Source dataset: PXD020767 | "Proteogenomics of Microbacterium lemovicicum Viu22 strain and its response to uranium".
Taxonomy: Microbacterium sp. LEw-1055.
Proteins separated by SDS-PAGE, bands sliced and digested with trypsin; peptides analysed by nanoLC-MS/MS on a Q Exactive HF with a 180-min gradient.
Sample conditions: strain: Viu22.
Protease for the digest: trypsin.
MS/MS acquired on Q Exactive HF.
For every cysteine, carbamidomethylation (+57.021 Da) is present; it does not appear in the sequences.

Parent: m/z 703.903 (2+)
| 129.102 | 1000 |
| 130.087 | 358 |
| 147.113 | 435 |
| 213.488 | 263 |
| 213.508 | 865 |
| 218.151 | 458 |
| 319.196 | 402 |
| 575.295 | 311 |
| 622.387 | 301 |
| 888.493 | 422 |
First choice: VRGFDITVVTTAK (probable, 90%)
Mods: none
Elemental formula: C63H107N17O19
Source protein: 50S ribosomal protein L5 (rplE, A0ACD4B3S2)
Protein positions: 161-173
Observed mass: 1405.791 Da
Order taken from the database: V1-D5, I6-V8, V9-T10
Annotation:
m/z 147.113: y1
m/z 218.151: y2
m/z 319.196: y3
m/z 575.295: b5
m/z 888.493: b8
m/z 129.102: y1-18
m/z 130.087: y1-17